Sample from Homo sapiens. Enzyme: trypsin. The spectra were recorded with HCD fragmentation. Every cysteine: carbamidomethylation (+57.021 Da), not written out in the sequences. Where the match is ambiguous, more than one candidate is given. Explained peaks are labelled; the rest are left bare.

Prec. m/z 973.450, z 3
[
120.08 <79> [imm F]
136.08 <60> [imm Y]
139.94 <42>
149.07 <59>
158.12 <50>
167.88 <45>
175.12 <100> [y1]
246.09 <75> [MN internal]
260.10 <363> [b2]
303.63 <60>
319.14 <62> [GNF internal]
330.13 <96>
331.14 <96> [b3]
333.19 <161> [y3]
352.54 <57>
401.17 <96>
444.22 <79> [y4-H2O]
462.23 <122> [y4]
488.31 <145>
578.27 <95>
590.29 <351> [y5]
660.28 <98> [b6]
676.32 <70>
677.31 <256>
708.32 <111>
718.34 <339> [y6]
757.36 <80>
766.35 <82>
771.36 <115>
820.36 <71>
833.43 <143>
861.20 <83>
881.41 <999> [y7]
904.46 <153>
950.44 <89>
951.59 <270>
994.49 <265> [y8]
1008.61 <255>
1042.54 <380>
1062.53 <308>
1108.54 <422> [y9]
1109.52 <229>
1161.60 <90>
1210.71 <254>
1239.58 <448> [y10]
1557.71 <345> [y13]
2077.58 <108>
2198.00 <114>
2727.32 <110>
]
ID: MQAQSNTIQGGMIGNFMNIYQQEGTR isolated at M+1
ID confidence: 0.90
PTMs: none | Elemental formula: C121H193N37O41S3 | Explained intensity: 52% | Protein's organism: Homo sapiens | Neutral mass: 2917.328 Da (M+1 peak) | Stretches of unproven order: M1-Q2, Q4-N6, T7-I13, G14-F16, G24-T25